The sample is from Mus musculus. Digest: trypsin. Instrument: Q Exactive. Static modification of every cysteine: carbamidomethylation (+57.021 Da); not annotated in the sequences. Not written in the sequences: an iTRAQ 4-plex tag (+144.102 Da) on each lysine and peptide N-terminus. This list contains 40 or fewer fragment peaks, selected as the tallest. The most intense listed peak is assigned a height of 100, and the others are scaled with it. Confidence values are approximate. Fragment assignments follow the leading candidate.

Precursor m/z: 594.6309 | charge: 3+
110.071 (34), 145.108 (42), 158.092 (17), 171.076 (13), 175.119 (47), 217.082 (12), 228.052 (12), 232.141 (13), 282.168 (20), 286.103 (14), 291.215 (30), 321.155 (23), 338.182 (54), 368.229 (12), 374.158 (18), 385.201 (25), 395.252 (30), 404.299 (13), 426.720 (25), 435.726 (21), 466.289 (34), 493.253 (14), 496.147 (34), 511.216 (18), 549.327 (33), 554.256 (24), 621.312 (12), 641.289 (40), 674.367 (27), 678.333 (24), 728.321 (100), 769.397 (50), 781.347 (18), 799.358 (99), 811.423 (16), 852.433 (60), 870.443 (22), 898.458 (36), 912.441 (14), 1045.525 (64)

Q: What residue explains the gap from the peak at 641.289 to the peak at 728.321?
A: A gap of 87.032 fits serine (S), residue mass 87.032.

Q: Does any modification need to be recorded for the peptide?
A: No, none to report.

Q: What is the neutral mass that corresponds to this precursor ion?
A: Mass (neutral) 1780.871 Da, computed as (m/z − 1.00728) × 3.

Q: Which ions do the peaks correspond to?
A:
175.119,y(1)
338.182,y(2)
554.256,y(4)
641.289,y(5)
728.321,y(6)
799.358,y(7)
912.441,y(8)
282.168,b(1)
395.252,b(2)
466.289,b(3)
769.397,b(6)
385.201,b(6) 2+
870.443,b(7)
435.726,b(7) 2+
158.092,y(1)-NH3
321.155,y(2)-NH3
781.347,y(7)-H2O
549.327,b(4)-H2O
852.433,b(7)-H2O
426.720,b(7)-H2O 2+
217.082,DT internal
110.071,immonium H
145.108,tag ion

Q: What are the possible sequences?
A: HLATSDTLASSSEYR
Probability: 99%

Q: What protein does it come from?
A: Endoplasmic reticulum metallopeptidase 1 (Ermp1, Q3UVK0), residues 375 to 389.

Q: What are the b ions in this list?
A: b1, b2, b3, b6 and b7.